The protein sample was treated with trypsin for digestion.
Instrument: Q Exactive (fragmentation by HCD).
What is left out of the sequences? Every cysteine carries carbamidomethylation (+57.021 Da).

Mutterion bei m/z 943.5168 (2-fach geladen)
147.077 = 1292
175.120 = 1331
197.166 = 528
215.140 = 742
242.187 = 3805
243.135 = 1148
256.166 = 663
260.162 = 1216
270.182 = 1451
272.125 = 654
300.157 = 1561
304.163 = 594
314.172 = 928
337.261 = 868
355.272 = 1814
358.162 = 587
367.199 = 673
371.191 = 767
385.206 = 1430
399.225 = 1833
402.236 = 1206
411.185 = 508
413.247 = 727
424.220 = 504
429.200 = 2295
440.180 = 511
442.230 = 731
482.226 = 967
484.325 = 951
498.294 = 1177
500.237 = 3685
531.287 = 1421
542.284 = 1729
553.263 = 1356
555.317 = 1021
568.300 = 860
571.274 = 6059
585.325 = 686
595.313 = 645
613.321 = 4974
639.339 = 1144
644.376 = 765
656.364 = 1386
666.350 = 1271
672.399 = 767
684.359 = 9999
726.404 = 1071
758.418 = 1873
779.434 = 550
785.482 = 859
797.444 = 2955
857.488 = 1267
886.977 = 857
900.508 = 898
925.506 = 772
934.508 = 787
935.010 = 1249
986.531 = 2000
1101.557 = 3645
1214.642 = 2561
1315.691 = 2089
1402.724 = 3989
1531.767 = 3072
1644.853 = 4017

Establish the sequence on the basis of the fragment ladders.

The precursor at m/z 943.5168 with charge 2+ has a neutral mass of 1885.019 Da.

Take water plus a proton (19.018) as the start and read the y series from the C-terminus:
y1 175.120: +156.102 = R
y2 304.163: +129.043 = E
y4 531.287: +227.124 = a gap, perhaps A + R, or L/I + N, or Q + V
y5 644.376: +113.089 = L/I
y6 758.418: +114.042 = N
y7 857.488: +99.070 = V
y8 986.531: +129.043 = E
y9 1101.557: +115.026 = D
y10 1214.642: +113.085 = L/I
y11 1315.691: +101.049 = T
y12 1402.724: +87.033 = S
y13 1531.767: +129.043 = E
y14 1644.853: +113.086 = L/I
Gap between the last y ion and the whole peptide (MH+): 241.17 = a gap, perhaps K + L/I

From the N-terminus, the b series, with one proton (1.007) as its origin:
b2 242.187: +241.180 = a gap, perhaps K + L/I
b3 355.272: +113.085 = L/I
b? 672.399: +317.127 = a gap, perhaps M + W
b? 785.482: +113.083 = L/I
b? 900.508: +115.026 = D

Partial sequence: [gap 241.180]LESTLDEVNL[gap 227.124]ER. Each L may be isoleucine.

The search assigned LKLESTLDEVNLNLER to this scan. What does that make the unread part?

The gap of 241.180 is LK, calculated 241.179.
The gap of 227.124 is NL, calculated 227.127.
Total: 1885.016 Da calculated, 1885.019 Da from the precursor.

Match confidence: highly likely
Ions assigned: b11-NH3(2+) (613.321), y14 (1644.853), y12 (1402.724), b2 (242.187), y9 (1101.557), y13 (1531.767), y10 (1214.642), y11 (1315.691), y8 (986.531), y6 (758.418), b3 (355.272), y4 (531.287), y1 (175.120), y7 (857.488), precursor-NH3(2+) (935.010), int(LE) (243.135), b8 (900.508), b3-H2O (337.261), b7 (785.482), y15(2+) (886.977), precursor-H2O(2+) (934.508), b6 (672.399), y5 (644.376), int(TL) (215.140), y2 (304.163), int(LDE) (358.162)